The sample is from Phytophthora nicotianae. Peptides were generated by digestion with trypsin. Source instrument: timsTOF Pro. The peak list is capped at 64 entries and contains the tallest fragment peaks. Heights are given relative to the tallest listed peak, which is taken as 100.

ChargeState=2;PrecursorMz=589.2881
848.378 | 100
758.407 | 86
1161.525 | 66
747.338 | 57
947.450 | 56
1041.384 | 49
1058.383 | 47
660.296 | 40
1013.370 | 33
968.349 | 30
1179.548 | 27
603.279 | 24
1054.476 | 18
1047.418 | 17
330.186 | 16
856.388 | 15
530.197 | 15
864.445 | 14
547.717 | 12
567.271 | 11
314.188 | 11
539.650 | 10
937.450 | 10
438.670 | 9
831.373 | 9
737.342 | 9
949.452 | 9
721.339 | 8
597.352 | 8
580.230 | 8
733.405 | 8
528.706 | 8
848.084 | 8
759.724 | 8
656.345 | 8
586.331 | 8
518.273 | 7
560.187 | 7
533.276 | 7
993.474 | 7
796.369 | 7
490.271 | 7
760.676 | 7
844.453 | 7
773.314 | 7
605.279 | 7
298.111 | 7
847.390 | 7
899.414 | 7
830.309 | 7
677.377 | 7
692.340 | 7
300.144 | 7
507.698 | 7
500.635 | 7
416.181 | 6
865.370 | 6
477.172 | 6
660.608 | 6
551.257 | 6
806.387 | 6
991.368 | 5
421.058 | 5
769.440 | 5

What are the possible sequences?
{"VMVTSGPQ(deam)SDR": 0.85}

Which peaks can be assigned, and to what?
- b3, 330.186
- y8-17^2, 416.181
- a5, 490.271
- b5, 518.273
- y5, 603.279
- y6, 660.296
- y7, 747.338
- y8, 848.378
- y9, 947.450